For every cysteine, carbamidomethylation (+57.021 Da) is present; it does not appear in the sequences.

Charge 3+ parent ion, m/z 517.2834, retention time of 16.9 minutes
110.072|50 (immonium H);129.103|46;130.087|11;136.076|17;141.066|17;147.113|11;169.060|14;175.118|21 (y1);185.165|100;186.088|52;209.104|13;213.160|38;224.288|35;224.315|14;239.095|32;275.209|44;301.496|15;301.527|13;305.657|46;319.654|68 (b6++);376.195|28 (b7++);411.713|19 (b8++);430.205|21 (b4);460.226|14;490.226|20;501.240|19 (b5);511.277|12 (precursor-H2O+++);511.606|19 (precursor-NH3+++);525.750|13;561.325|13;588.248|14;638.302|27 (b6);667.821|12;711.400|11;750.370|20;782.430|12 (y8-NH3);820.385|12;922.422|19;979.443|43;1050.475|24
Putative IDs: {"ARSDAHLAATGARPR": "90%"}
Modifications: none | Calculated monoisotopic mass: 1548.8233 Da | Error: +3.3 ppm | Matched intensity: 29% | Backbone bonds with an ion: 6 of 14 | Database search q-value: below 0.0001 | Order not shown by the fragments: A1-D4, A9-P14

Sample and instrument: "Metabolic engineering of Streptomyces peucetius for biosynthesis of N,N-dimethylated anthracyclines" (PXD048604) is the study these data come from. Organism of origin: Streptomyces peucetius subsp. caesius. Digested with trypsin. The instrument was Q Exactive HF, and the fragmentation method was HCD.